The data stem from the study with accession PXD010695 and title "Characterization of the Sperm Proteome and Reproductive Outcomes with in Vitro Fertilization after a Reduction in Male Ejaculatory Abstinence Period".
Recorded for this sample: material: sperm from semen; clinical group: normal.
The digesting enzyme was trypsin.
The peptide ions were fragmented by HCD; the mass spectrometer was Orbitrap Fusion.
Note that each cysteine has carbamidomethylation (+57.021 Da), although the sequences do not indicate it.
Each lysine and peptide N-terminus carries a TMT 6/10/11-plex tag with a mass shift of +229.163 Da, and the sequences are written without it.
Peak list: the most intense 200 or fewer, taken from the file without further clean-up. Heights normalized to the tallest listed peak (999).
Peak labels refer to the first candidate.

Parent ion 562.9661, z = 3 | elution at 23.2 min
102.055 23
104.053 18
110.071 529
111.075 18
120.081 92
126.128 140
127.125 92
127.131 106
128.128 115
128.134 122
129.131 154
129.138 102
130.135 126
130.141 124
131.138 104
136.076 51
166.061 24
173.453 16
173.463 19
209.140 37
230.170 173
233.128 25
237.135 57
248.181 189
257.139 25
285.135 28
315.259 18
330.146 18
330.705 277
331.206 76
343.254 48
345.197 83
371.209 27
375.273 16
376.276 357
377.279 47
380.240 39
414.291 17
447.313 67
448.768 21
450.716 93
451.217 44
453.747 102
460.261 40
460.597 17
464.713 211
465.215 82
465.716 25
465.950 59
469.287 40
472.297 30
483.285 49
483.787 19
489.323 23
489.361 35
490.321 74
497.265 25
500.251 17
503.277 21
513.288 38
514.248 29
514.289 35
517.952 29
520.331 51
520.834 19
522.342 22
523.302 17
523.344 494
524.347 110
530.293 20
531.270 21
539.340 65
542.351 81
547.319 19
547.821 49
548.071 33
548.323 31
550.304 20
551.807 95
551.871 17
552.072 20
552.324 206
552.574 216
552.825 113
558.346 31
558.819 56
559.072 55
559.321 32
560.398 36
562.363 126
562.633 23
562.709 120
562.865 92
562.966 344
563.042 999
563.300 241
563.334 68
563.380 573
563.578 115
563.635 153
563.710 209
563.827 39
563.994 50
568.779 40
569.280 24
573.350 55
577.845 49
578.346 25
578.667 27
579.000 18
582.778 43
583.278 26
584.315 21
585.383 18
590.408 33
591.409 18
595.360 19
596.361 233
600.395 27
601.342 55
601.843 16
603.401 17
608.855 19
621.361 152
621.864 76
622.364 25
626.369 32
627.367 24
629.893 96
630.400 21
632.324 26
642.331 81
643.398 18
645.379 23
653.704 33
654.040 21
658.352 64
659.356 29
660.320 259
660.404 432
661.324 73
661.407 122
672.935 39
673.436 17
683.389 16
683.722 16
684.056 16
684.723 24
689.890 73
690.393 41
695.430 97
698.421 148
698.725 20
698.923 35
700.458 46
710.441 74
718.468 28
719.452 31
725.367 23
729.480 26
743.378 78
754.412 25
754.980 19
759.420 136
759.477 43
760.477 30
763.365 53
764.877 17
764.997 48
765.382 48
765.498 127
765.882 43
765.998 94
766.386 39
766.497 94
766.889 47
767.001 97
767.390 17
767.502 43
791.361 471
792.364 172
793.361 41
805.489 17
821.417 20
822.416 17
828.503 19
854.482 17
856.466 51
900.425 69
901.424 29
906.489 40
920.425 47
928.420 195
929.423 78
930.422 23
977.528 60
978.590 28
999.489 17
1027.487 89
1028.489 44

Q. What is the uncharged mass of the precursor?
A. By the relation M = (m/z − 1.00728) × 3, M is 1685.876 Da.

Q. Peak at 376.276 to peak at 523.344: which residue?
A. Peak-to-peak difference 147.068; matches phenylalanine (F), residue mass 147.068.

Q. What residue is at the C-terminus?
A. K, that is, lysine.

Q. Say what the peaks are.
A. 102.055 (imm E) | 104.053 (imm M) | 110.071 (imm H) | 111.075 (imm H+i) | 120.081 (imm F) | 126.128 (tag reporter) | 127.125 (tag reporter) | 127.131 (tag reporter) | 128.128 (tag reporter) | 128.134 (tag reporter) | 129.131 (tag reporter) | 129.138 (tag reporter) | 130.135 (tag reporter) | 130.141 (tag reporter) | 131.138 (tag reporter) | 209.140 (int. HV-28) | 230.170 (intact tag) | 237.135 (int. HV) | 257.139 (int. HF-28) | 285.135 (int. HF) | 330.705 (y3^2) | 331.206 (y3^2+i) | 345.197 (b1) | 376.276 (y1) | 377.279 (y1+i) | 380.240 (y4^2) | 448.768 (y5^2) | 464.713 (b5^2) | 465.215 (b5^2+i) | 465.716 (b5^2+2i) | 503.277 (a2) | 514.248 (b6^2) | 523.344 (y2) | 524.347 (y2+i) | 562.966 (precursor^3) | 563.300 (precursor^3+i) | 582.778 (b7^2) | 583.278 (b7^2+i) | 632.324 (a3) | 660.320 (b3) | 660.404 (y3) | 661.324 (b3+i) | 661.407 (y3+i) | 759.477 (y4) | 760.477 (y4+i) | 763.365 (a4) | 791.361 (b4) | 792.364 (b4+i) | 793.361 (b4+2i) | 900.425 (a5) | 901.424 (a5+i) | 928.420 (b5) | 929.423 (b5+i) | 930.422 (b5+2i) | 999.489 (a6) | 1027.487 (b6) | 1028.489 (b6+i)

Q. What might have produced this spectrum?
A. DWEMHVHFK (confidence 0.99)

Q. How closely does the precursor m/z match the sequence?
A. Calculation gives m/z 562.9657, hence an error of +0.6 ppm.